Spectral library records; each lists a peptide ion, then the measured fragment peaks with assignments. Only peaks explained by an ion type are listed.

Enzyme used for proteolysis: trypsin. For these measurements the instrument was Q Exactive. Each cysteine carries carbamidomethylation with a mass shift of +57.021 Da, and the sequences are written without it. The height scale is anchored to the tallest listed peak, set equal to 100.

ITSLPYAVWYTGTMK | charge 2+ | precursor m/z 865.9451
129.102(1) (y1-H2O)
136.076(16) (imm Y)
147.113(1) (y1)
187.144(5) (a2)
197.129(100) (b2-H2O)
215.139(4) (b2)
261.124(18) (y2-NH3)
284.161(24) (b3-H2O)
302.171(3) (b3)
332.161(10) (int. PYA)
374.208(16) (int. LPY)
397.243(1) (b4-H2O)
431.229(6) (int. PYAV)
436.223(3) (y4)
537.268(9) (y5)
700.334(9) (y6)
780.375(2) (int. PYAVWY)
868.395(1) (y7-H2O)
886.411(17) (y7)
985.480(7) (y8)
1056.520(9) (y9)
1219.581(6) (y10)
1298.623(2) (y11-H2O)
1316.633(34) (y11)
P(correct): 99%

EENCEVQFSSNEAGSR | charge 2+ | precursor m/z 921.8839
133.043(2) (imm C(cam))
158.093(1) (y1-NH3)
175.119(3) (y1)
201.087(1) (int. EA)
228.134(2) (int. VQ)
229.118(1) (int. EV)
231.098(2) (a2)
241.082(3) (b2-H2O)
244.092(3) (int. EN)
259.093(6) (b2)
262.086(2) (int. CE-CO)
262.152(2) (y2)
275.081(6) (int. NC)
290.081(9) (int. CE)
319.172(8) (y3)
355.125(17) (b3-H2O)
372.152(9) (int. NEAG)
373.134(2) (b3)
389.148(3) (int. CEV)
390.209(13) (y4)
404.123(10) (int. ENC)
515.156(5) (b4-H2O)
519.253(3) (y5)
533.164(2) (b4)
633.296(6) (y6)
662.211(3) (b5)
720.325(12) (y7)
761.275(2) (b6)
807.360(63) (y8)
954.427(72) (y9)
1064.473(8) (y10-H2O)
1065.465(31) (y10-NH3)
1082.487(100) (y10)
1181.553(46) (y11)
1310.596(31) (y12)
P(correct): 99%